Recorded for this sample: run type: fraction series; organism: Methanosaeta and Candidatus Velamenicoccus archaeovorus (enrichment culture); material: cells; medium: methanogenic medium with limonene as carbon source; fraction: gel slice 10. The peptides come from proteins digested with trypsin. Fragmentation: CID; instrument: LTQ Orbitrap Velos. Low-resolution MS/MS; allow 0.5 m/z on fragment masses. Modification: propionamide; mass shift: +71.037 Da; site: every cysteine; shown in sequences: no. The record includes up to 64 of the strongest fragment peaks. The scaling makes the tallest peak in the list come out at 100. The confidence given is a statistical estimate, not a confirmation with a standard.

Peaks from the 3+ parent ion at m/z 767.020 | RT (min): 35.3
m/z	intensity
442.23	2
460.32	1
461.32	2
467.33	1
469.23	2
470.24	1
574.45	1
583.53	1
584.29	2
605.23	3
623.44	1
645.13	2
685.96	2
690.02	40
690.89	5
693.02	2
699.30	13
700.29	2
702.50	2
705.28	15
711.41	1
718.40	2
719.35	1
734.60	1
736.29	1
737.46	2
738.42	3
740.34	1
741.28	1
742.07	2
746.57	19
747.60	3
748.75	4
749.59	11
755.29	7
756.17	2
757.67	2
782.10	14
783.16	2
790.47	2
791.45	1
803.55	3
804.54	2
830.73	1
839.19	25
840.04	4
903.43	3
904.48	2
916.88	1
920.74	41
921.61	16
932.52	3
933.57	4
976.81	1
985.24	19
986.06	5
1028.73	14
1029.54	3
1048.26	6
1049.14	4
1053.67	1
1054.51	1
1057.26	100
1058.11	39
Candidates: {"SVGSEYNALPNAEEKQN(deam)YER": 0.50, "SVGSEYNALPN(deam)AEEKQNYER": 0.25, "SVGSEYNALPNAEEKQ(deam)NYER": 0.20}
Neutral mass: 2298.038 Da
Peak identities (first sequence): 1057.26 = y18++, 920.74 = y15++, 690.02 = y11++, 839.19 = y14++, 746.57 = y12++, 985.24 = y16++, 705.28 = y18+++, 1028.73 = y17++, 782.10 = y13++, 903.43 = b9-H2O, 605.23 = b6-H2O, 904.48 = b9-H2O M+1